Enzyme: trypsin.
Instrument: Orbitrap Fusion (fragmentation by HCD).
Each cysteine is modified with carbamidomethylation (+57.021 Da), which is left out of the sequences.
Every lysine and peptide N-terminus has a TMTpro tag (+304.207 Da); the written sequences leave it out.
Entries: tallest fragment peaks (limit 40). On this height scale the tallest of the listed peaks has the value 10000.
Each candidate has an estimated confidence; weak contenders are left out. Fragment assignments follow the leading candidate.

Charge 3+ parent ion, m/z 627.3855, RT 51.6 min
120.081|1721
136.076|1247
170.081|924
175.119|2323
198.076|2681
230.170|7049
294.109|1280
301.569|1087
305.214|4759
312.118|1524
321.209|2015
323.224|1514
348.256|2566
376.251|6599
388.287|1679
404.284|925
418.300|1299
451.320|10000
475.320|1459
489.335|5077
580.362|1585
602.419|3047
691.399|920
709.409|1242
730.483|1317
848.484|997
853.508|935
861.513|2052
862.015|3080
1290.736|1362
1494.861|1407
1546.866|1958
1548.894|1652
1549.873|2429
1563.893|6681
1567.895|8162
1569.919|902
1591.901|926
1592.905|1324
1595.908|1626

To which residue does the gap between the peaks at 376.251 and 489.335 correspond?
Between the peaks lies a gap of 113.084, matching leucine or isoleucine (L/I), for which the residue mass is 113.084.

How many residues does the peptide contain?
11 amino acid residues.

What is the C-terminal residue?
Residue: lysine (K).

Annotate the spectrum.
451.32 [y1 +K], 580.36 [y2 +E], 709.41 [y3 +E], 376.25 [b1 +A], 489.34 [b2 +I], 602.42 [b3 +L], 730.48 [b4 +Q], 691.40 [y3-H2O], 848.48 [y4-NH3], 348.26 [a1], 305.21 [tag ion]

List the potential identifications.
#1 AILQATLREEK | near certain, 99%